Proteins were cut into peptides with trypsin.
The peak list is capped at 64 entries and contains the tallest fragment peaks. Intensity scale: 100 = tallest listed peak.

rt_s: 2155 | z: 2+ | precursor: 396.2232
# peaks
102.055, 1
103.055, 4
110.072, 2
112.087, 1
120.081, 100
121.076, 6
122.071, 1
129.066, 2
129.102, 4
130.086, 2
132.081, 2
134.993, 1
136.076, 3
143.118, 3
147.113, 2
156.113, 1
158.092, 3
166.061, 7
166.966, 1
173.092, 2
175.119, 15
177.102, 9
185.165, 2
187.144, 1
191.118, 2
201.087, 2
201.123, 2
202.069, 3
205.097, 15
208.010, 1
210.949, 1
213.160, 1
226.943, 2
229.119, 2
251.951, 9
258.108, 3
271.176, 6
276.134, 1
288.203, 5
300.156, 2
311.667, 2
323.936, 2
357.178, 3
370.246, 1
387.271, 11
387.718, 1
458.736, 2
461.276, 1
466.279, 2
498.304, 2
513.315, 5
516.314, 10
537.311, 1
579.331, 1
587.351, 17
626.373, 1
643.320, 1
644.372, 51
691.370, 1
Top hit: FGAEVIR
Est. probability: 99%
Modifications: none; Chemical formula: C36H58N10O10; Calculated monoisotopic mass: 790.4337 Da; Explained intensity: 77%; Backbone bonds with an ion: 6 of 6; Order not shown by the fragments: none
Peak assignments: 175.119 is y1, 288.203 is y2, 387.271 is y3, 516.314 is y4, 587.351 is y5, 644.372 is y6, 205.097 is b2, 276.134 is b3, 158.092 is y1-NH3, 271.176 is y2-NH3, 370.246 is y3-NH3, 498.304 is y4-H2O, 177.102 is a2, 129.066 is internal-GA, 173.092 is internal-AE-CO, 185.165 is internal-VI-CO, 201.087 is internal-AE, 201.123 is internal-EV-CO, 213.160 is internal-VI, 229.119 is internal-EV, 258.108 is internal-GAE, 300.156 is internal-AEV, 357.178 is internal-GAEV, 102.055 is immonium E, 112.087 is immonium R-NH3, 120.081 is immonium F